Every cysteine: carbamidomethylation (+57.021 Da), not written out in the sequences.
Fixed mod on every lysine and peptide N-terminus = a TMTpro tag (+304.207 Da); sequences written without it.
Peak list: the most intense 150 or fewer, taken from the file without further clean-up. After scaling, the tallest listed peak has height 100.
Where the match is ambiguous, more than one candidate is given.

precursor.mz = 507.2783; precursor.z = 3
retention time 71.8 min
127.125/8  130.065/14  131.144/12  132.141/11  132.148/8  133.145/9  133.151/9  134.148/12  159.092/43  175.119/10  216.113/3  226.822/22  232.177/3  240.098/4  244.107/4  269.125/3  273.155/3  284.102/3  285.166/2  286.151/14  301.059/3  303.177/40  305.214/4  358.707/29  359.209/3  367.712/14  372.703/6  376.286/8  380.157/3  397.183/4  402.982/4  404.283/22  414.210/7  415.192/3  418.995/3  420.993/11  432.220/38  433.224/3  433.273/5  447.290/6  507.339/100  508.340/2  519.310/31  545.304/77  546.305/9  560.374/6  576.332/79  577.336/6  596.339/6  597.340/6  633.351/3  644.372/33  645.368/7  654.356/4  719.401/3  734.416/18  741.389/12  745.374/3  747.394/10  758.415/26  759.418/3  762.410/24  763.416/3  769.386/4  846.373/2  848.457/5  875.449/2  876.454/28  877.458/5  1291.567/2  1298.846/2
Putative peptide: VDGWNVLEQR
Reliability: very high
PTMs: only the fixed ones | Elemental formula: C61[13C]7H107N17[15N]2O20 | Bonds covered: 9 of 9 | Protein: Glutamate-1-semialdehyde 2,1-aminomutase (hemL, Q6MHT9) | Protein positions: 320-329 | Species: Bdellovibrio bacteriovorus | Precursor neutral mass: 1518.813 Da | Order not fixed by the main ion series: none
Marked peaks:
ion	m/z
y1 +R	175.119
y2 +Q	303.177
y3 +E	432.220
y4 +L	545.304
y4++	273.155
y5 +V	644.372
y6 +N	758.415
b1 +V	404.283
b2 +D	519.310
b3 +G	576.332
b4 +W	762.410
b5 +N	876.454
y2-H2O	285.166
y2-NH3	286.151
y3-H2O	414.210
y3-NH3	415.192
y6-NH3	741.389
a1	376.286
a4	734.416
a5	848.457
int GW-CO	216.113
int GW	244.107
immonium W	159.092
tag ion	305.214
tag reporter	127.125
tag reporter	131.144
tag reporter	132.141
tag reporter	132.148
tag reporter	133.145
tag reporter	133.151
tag reporter	134.148
y3 13C	433.224
y4 13C	546.305
b3 13C	577.336
y6 13C	759.418
b4 13C	763.416
b5 13C	877.458

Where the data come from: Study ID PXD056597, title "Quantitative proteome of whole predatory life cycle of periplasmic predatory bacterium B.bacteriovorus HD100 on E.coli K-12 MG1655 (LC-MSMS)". Derived from Bdellovibrio bacteriovorus HD100. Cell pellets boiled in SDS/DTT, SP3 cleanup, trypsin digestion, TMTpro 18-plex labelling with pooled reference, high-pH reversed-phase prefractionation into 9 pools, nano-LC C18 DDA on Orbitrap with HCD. Experimental condition: strain: HD100 and K-12 MG1655; material: cell pellet; genotype: wild type; medium: Ca/HEPES buffer. The proteins underwent trypsin digestion. The experiment used Orbitrap Fusion Lumos as its mass spectrometer.